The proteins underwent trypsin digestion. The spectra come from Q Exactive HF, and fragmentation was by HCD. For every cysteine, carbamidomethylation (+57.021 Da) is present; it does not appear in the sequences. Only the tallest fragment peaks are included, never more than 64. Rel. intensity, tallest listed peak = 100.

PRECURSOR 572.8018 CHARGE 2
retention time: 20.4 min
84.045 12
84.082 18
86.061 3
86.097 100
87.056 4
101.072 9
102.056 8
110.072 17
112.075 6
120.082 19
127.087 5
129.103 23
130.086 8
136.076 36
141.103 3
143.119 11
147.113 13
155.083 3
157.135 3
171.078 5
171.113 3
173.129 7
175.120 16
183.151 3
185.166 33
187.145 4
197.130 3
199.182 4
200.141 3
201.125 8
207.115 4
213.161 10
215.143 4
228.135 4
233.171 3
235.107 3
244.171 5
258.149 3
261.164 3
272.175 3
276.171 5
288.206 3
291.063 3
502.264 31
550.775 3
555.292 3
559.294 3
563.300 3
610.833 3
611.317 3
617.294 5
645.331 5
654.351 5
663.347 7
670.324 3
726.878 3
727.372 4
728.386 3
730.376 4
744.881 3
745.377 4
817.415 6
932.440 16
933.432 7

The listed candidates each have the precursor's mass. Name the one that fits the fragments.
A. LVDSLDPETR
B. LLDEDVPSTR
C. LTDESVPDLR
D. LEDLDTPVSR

Answer A: LVDSLDPETR. Matched b and y fragment ions: 8 for A, 2 for B, 3 for C and 1 for D.

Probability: 99%
Fragment matches:
86.097 Imm-L/I
185.166 a2
502.264 y4
175.120 y1
932.440 y8
84.045 Imm-E-H2O
213.161 b2
102.056 Imm-E
201.125 internal-SL
173.129 internal-SL-CO
817.415 y7
276.171 y2
617.294 y5
730.376 y6